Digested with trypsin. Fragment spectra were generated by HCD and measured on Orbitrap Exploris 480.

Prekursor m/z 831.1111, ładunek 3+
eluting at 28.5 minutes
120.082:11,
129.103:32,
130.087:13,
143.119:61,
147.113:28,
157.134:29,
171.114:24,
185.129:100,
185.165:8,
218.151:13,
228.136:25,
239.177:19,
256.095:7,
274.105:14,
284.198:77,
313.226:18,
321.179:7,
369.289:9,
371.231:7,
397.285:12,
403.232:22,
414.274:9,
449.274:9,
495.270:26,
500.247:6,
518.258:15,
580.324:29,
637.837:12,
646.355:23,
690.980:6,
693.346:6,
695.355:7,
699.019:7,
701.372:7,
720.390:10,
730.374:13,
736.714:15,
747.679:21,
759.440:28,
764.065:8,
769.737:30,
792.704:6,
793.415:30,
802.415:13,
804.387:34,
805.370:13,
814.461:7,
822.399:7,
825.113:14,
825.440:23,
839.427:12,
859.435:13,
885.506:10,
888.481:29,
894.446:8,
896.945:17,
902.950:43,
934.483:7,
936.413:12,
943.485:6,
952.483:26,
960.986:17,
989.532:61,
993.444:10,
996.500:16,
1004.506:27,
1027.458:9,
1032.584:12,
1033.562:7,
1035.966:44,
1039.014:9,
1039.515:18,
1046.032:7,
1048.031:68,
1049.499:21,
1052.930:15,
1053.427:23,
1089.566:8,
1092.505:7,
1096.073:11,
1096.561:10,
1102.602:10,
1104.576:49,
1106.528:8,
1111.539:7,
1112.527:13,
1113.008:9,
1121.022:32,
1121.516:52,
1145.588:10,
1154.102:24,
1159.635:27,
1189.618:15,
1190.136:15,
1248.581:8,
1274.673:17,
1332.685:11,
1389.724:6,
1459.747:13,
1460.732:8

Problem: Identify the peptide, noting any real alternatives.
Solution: IAVLSSKDAFGQDGLTELKDNAAK
Conf.: very strong

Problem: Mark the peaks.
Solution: {"immonium F": 120.082, "y1-H2O": 129.103, "y1-NH3": 130.087, "int(AV-CO)": 143.119, "y1": 147.113, "a2": 157.134, "int(AV)": 171.114, "b2": 185.129, "y2": 218.151, "b3": 284.198, "a4": 369.289, "int(ELK)": 371.231, "b4": 397.285, "y4": 403.232, "y9²⁺": 495.270, "y5-H2O": 500.247, "y5": 518.258, "y11²⁺": 580.324, "y12²⁺": 637.837, "y6": 646.355, "y13-NH3²⁺": 693.346, "b14²⁺": 695.355, "y14²⁺": 730.374, "y21³⁺": 736.714, "y7": 759.440, "y22³⁺": 769.737, "b16-H2O²⁺": 793.415, "b16²⁺": 802.415, "b8": 814.461, "p-H2O³⁺": 825.113, "p-NH3³⁺": 825.440, "y16²⁺": 839.427, "b9": 885.506, "y8": 888.481, "y17²⁺": 896.945, "y18-NH3²⁺": 952.483, "y18²⁺": 960.986, "y9": 989.532, "y19²⁺": 1004.506, "b10": 1032.584, "y20-H2O²⁺": 1039.014, "y20-NH3²⁺": 1039.515, "y20²⁺": 1048.031, "y10": 1102.602, "y21²⁺": 1104.576, "y22-NH3²⁺": 1145.588, "y22²⁺": 1154.102, "y11": 1159.635, "y23²⁺": 1189.618, "y12": 1274.673, "b13": 1332.685, "y14": 1459.747}